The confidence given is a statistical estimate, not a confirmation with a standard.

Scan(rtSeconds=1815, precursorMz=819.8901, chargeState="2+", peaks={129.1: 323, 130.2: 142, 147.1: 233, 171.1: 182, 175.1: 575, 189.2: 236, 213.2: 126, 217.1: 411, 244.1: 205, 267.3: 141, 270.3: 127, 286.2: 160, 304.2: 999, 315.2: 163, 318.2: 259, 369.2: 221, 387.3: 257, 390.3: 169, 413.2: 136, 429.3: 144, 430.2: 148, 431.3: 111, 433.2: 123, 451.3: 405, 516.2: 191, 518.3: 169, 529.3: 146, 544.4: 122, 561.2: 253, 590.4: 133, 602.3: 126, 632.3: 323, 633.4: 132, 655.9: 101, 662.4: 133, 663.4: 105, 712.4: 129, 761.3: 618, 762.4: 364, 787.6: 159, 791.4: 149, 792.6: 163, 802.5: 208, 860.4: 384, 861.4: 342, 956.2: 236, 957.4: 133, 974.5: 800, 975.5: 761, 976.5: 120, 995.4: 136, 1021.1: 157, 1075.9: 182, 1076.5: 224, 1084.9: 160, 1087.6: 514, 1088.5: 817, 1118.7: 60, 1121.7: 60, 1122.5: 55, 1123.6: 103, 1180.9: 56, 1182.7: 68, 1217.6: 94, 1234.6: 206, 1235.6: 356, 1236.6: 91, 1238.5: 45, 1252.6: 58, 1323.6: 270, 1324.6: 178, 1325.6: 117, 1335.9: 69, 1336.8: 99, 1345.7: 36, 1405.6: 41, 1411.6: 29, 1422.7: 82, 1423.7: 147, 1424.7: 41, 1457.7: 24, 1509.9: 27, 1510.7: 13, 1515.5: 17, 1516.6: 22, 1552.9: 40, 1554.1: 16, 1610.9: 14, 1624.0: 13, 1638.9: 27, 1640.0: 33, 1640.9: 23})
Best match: SESTFLNVENQNTR
Posterior probability: 99%
Formula: C67H107N21O27; Monoisotopic mass: 1637.7645 Da; Precursor mass error: +0.7 ppm; Share of listed intensity explained: 39%; Backbone bonds with an ion: 11 of 13; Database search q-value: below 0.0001; From protein: Protocadherin-19 (Pcdh19, Q80TF3); Position in protein: 828-841; Organism: Mus musculus; Stretches of unproven order: S1-E2, N12-T13
Fragment assignments:
y1	175.1
a2	189.2
b2	217.1
b3-H2O	286.2
b3	304.2
b4-H2O	387.3
y3	390.3
y4	518.3
y9^2	544.4
y5	632.3
y5 iso1	633.4
y6	761.3
y6 iso1	762.4
y7	860.4
y8	974.5
y9	1087.6
b10	1121.7
y10-NH3	1217.6
y10	1234.6
y11	1335.9
b12-H2O	1345.7
y12-NH3	1405.6
y12	1422.7

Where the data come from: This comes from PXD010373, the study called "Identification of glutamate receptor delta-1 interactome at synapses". The analysed material came from Mus musculus. Sample conditions: strain: Swiss; material: brain synaptic membrane fraction; time: postnatal day 15; extract: immunoprecipitation, on-bead tryptic digest. The enzyme used for digestion was trypsin. Acquired on Orbitrap Fusion Lumos with HCD. The fragment scans are low resolution (about ±0.5 m/z).